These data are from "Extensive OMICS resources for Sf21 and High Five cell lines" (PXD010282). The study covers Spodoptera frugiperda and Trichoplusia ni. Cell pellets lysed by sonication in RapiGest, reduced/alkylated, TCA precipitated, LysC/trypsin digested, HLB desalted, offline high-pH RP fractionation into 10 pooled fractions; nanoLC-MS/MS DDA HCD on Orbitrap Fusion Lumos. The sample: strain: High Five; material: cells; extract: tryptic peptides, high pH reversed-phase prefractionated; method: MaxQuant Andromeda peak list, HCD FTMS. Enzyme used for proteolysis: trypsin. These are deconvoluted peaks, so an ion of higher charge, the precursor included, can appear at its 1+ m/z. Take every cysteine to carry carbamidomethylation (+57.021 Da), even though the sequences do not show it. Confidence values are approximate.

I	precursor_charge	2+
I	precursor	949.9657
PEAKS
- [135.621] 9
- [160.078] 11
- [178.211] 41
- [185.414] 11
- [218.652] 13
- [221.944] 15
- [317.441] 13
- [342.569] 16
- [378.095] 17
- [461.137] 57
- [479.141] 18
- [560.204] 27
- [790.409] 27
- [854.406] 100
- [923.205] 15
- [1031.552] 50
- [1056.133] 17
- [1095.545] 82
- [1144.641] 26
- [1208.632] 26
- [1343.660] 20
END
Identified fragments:
y7	854.41
y10	1095.55
b4-18	461.14
y10-64	1031.55
b5-18	560.20
y7-64	790.41
y11	1208.63
b4	479.14
b3	378.10
Assignment: M(ox)DDTVILGALPFQSM(ox)TK
Estimated confidence: high
Modifications: oxidation on M1 and oxidation on M15 | Calculated monoisotopic mass: 1897.9165 Da | Mass error: +0.2 ppm | Backbone bonds with an ion: 5 of 16 | Source protein: Phosphatidylglycerophosphatase and protein-tyrosine phosphatase 1 (LOC113504790, A0A7E5WQW4) | Position in protein: 33-49 | Taxon: Trichoplusia ni | Measured neutral mass: 1897.917 Da | Order not shown by the fragments: M1-D3, V5-I6, G8-L10, P11-K17